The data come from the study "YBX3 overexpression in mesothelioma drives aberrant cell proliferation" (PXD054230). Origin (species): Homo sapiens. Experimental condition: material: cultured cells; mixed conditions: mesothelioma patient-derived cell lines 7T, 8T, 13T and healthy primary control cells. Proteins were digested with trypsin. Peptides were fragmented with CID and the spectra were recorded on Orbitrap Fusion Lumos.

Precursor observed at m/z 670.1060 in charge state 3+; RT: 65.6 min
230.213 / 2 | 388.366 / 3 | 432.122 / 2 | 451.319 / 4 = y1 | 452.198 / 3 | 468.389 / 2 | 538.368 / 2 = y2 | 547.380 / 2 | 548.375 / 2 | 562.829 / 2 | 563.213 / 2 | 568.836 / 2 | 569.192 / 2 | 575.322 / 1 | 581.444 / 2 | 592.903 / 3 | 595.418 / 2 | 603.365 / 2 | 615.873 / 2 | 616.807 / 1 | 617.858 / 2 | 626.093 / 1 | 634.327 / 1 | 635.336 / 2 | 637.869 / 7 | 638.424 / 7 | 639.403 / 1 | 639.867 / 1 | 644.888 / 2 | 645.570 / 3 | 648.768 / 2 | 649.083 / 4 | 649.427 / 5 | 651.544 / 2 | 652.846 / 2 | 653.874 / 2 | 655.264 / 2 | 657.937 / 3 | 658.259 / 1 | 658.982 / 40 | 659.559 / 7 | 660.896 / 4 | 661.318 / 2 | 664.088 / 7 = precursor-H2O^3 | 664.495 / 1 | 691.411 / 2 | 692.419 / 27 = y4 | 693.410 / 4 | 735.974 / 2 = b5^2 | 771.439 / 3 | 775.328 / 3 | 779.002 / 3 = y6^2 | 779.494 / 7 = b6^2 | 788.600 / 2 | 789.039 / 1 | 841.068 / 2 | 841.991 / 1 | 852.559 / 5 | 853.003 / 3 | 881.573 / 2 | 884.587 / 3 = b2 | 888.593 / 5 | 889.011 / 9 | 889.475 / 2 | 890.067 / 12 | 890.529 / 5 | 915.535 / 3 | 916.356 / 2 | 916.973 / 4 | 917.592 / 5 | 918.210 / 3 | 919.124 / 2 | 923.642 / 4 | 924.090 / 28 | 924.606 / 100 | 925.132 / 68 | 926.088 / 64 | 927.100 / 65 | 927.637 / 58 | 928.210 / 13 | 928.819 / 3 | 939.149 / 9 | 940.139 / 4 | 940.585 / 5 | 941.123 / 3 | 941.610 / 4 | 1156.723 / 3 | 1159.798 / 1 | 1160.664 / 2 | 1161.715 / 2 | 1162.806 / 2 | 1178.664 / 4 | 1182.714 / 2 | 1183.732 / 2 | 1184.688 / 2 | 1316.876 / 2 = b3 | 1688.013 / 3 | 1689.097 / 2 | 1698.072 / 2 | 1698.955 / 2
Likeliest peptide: (+304.21)-FK(+304.21)K(+304.21)PGSK(+304.21) - strong, 90%
PTMs: a TMTpro tag on the N-terminus, a TMTpro tag on K2, a TMTpro tag on K3 and a TMTpro tag on K7
Theoretical neutral mass: 2007.2987 Da
Cleavages seen: 5 of 6
Precursor neutral mass: 2007.296 Da